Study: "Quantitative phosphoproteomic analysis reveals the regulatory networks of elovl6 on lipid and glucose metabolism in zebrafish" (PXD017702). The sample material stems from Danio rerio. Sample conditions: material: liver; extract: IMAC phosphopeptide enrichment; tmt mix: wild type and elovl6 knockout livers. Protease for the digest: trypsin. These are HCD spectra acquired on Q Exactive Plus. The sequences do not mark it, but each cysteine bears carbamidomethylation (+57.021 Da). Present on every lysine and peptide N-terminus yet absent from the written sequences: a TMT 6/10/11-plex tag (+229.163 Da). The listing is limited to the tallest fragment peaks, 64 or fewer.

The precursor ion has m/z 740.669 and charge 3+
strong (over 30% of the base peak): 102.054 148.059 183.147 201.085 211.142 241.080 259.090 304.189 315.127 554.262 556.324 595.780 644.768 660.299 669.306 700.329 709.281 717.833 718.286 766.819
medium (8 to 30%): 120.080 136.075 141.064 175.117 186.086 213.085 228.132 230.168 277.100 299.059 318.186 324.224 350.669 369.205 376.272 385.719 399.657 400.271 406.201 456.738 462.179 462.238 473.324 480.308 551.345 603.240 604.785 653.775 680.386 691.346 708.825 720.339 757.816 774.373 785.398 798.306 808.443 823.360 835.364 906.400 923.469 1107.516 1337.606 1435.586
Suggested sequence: LHAEGADS(ph)DTEPLIGGAEE, 0.99
Modified residues: phosphorylation on S8
Formula: C87[13C]4H144N22[15N]O39P
Calculated mass: 2218.9834 Da
Matched intensity: 58%
Bonds covered: 13 of 18
Organism: Danio rerio
Neutral mass: 2218.985 Da
Order not fixed by the main ion series: L1-H2, S8-T10, G15-A17
Peak labels: 148.059 [y1]; 277.100 [y2]; 462.179 [y5]; 785.398 [y8]; 480.308 [b2]; 551.345 [b3]; 680.386 [b4]; 369.205 [b5^2+]; 808.443 [b6]; 923.469 [b7]; 462.238 [b7^2+]; 653.775 [b10^2+]; 1435.586 [b11]; 766.819 [b12^2+]; 823.360 [b13^2+]; 259.090 [y2-18]; 1107.516 [b9-98]; 554.262 [b9-98^2+]; 604.785 [b10-98^2+]; 644.768 [b10-18^2+]; 1337.606 [b11-98]; 669.306 [b11-98^2+]; 717.833 [b12-98^2+]; 757.816 [b12-18^2+]; 774.373 [b13-98^2+]; 183.147 [int. PL-28]; 186.086 [int. GGA]; 201.085 [int. AE]; 211.142 [int. PL]; 228.132 [int. IGG]; 315.127 [int. GGAE]; 324.224 [int. PLI]; 102.054 [imm(E)]; 230.168 [whole tag]